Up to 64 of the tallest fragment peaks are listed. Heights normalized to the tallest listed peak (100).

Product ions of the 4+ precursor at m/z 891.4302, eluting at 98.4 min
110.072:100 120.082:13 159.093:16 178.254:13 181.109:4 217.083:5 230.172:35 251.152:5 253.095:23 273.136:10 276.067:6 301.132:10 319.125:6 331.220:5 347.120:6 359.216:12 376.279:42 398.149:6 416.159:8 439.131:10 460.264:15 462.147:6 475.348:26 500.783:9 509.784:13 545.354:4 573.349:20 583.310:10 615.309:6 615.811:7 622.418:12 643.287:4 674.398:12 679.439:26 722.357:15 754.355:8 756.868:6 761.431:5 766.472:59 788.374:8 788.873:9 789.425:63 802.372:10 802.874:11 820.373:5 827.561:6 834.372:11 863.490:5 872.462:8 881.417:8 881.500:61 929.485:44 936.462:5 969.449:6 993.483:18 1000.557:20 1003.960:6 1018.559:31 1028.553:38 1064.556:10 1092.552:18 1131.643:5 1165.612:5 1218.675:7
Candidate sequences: {"[+229.1629]-ETLTDM[+15.9949]GVHYDC[+57.0215]WFSEQSLHDSGFVK[+229.1629]": 0.99}
Modifications: a TMT 6/10/11-plex tag on the N-terminus, oxidation on M6, carbamidomethylation on C12 and a TMT 6/10/11-plex tag on K26
Chemical formula: C152[13C]8H234N36[15N]2O50S2
Calculated monoisotopic mass: 3561.6587 Da
Matched intensity: 87%
From protein: Arginine--tRNA ligase (argS, B8FZ89)
Location: 251-276
Species: Desulfitobacterium hafniense
Order not shown by the fragments: Y10-D11, W13-Q17
Interpreted peaks: 110.072 is H immonium, 120.082 is F immonium, 159.093 is W immonium, 217.083 is int(TD), 230.172 is whole tag, 251.152 is int(LH), 253.095 is int(HD), 273.136 is int(HY-CO), 276.067 is int(DC[+57.0215]), 301.132 is int(HY), 319.125 is int(C[+57.0215]W-CO), 331.220 is a1, 347.120 is int(C[+57.0215]W), 359.216 is b1, 376.279 is y1, 416.159 is int(HYD), 439.131 is int(YDC[+57.0215]), 460.264 is b2, 462.147 is int(DC[+57.0215]W), 475.348 is y2, 500.783 is y7-H2O^2+, 509.784 is y7^2+, 545.354 is a3, 573.349 is b3, 615.309 is b9^2+, 615.811 is b9^2+ M+1, 622.418 is y3, 674.398 is b4, 679.439 is y4, 754.355 is b11^2+, 761.431 is a5, 766.472 is y5, 789.425 is b5, 834.372 is b12^2+, 863.490 is y6-H2O, 872.462 is b6-CH4SO, 881.500 is y6, 929.485 is b7-CH4SO, 936.462 is b6, 993.483 is b7, 1000.557 is y7-H2O, 1018.559 is y7, 1028.553 is b8-CH4SO, 1064.556 is a8, 1092.552 is b8, 1131.643 is y8, 1165.612 is b9-CH4SO, 1218.675 is y9

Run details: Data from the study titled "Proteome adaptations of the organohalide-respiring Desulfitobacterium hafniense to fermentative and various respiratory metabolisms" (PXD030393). Organism(s): Desulfitobacterium hafniense DCB-2. Sample details: strain: DCB-2; material: cells; extract: OFF-Gel peptide fraction; fraction: 01. Cleavage enzyme: trypsin. Setup: Orbitrap Fusion Lumos, HCD.